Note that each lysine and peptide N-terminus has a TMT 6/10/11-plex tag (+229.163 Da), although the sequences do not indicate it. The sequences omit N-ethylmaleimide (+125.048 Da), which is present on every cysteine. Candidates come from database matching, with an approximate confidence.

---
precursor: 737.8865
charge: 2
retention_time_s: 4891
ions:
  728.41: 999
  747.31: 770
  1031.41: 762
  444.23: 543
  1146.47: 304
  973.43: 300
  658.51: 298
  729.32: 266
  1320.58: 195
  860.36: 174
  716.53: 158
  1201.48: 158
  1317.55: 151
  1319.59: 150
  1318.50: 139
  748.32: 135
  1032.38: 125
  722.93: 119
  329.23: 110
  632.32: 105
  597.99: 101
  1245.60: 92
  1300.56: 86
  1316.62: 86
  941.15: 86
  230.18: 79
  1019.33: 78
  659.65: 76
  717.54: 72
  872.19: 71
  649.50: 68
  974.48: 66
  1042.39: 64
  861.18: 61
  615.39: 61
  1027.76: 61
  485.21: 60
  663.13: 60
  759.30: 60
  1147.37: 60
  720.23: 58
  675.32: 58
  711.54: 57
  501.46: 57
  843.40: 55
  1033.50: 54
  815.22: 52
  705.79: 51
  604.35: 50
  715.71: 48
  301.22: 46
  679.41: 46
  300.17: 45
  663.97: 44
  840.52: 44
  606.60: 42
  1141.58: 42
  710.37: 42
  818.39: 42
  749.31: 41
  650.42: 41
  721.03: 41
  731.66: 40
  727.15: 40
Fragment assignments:
y(4)	615.39
y(5)	728.41
y(6)	843.40
y(8)	1031.41
y(9)	1146.47
b(1)	329.23
b(2)	444.23
b(4)	632.32
b(5)	747.31
b(6)	860.36
b(7)	973.43
b(8)	1201.48
b(9)	1300.56
y(3)-NH3	485.21
y(5)-H2O	710.37
a(1)	301.22
a(4)	604.35
b(5) isotope	748.32
b(6) isotope	861.18
y(8) isotope	1032.38
y(9) isotope	1147.37
Candidates, best first: {"VDGMDILCVR": "very high"}
Formula: C60[13C]4H108N15[15N]O19S2; Precursor mass error: +4.2 ppm; Cleavages seen: 8 of 9; Protein: Pyruvate dehydrogenase E1 component subunit alpha, somatic form, mitochondrial (Pdha1, P35486); Position in protein: 254-263; Organism: Mus musculus

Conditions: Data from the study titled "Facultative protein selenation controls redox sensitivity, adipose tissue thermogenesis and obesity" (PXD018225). Sample: Mus musculus. Protein digestion was performed with trypsin. Recorded with CID fragmentation (instrument: LTQ Orbitrap Velos). The fragment scans are low resolution (about ±0.5 m/z).